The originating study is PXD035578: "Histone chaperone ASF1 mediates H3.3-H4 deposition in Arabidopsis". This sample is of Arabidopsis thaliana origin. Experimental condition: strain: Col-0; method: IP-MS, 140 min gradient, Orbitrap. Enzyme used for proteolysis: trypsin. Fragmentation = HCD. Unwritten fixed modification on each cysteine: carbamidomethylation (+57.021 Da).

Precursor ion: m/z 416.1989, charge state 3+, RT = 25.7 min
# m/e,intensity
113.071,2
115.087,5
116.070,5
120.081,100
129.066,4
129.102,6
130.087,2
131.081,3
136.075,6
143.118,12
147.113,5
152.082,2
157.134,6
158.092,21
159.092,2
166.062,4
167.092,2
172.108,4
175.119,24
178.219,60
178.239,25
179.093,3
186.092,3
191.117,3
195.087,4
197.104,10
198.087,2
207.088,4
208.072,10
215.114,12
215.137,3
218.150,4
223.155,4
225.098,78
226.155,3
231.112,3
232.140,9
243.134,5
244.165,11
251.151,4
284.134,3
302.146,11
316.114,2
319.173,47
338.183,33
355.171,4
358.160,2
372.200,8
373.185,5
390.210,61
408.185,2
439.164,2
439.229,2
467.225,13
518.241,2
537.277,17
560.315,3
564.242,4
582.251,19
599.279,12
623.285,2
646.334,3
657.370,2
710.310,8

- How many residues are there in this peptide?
  Residues: 11.

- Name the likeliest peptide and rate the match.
  SHIEDQFASGR
Confidence in the match: 99%
Lower-ranked matches: -

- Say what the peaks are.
  175.119: y1
232.140: y2
319.173: y3
390.210: y4
537.277: y5
225.098: b2
338.183: b3
467.225: b4
582.251: b5
710.310: b6
158.092: y1-NH3
215.114: y2-NH3
302.146: y3-NH3
372.200: y4-H2O
373.185: y4-NH3
207.088: b2-H2O
564.242: b5-H2O
197.104: a2
439.229: a4
223.155: internal HI-CO
243.134: internal IE
251.151: internal HI
358.160: internal IED
120.081: immonium F

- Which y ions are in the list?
  y1, y2, y3, y4 and y5.

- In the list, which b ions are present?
  b2, b3, b4, b5 and b6.